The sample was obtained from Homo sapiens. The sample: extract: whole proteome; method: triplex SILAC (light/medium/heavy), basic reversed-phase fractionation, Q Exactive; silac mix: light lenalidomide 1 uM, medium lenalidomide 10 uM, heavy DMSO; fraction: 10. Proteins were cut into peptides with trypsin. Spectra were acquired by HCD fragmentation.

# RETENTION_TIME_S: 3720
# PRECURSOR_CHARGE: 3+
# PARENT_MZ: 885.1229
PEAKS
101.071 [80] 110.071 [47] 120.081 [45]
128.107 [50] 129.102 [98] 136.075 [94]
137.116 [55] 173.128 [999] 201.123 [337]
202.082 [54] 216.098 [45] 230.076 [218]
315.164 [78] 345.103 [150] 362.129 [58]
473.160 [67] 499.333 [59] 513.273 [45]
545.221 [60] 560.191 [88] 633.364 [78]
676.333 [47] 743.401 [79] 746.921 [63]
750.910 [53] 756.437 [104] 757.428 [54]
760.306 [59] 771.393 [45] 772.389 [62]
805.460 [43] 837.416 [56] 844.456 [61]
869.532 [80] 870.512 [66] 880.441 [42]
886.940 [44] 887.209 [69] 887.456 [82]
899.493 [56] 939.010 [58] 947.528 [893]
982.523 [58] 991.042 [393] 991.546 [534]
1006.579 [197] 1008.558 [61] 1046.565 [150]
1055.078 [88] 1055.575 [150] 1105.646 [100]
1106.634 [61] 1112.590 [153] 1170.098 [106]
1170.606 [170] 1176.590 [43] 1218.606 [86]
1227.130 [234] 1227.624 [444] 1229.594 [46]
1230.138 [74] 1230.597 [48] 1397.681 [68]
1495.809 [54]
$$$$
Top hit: TVNDDQSPSTLNYLVHLQERPVK
Reliability: confident, 99%
Formula: C115H185N33O39
Calculated monoisotopic mass: 2652.3507 Da
Mass error: -1.5 ppm
Cleavages seen: 11 of 22
Measured neutral mass: 2652.347 Da
Residues the ladder does not order: T1-V2, P8-L14, Q18-E19, R20-K23
Fragment ions: 101.071 is immonium Q, 110.071 is immonium H, 129.102 is y1-H2O, 136.075 is immonium Y, 173.128 is a2, 201.123 is b2, 202.082 is internal ND-CO, 216.098 is internal QS, 230.076 is internal ND, 315.164 is b3, 345.103 is internal NDD, 473.160 is internal NDDQ, 499.333 is y4, 545.221 is b5, 676.333 is internal PSTLNY, 756.437 is y6, 760.306 is b7, 869.532 is y7, 939.010 is y16-NH3^2+, 947.528 is y16^2+, 982.523 is y17-NH3^2+, 991.042 is y17^2+, 991.546 is y17^2+ 13C, 1006.579 is y8, 1046.565 is y18-NH3^2+, 1055.078 is y18^2+, 1055.575 is y18^2+ 13C, 1105.646 is y9, 1112.590 is y19^2+, 1170.098 is y20^2+, 1170.606 is y20^2+ 13C, 1218.606 is y21-NH3^2+, 1227.130 is y21^2+, 1227.624 is y21^2+ 13C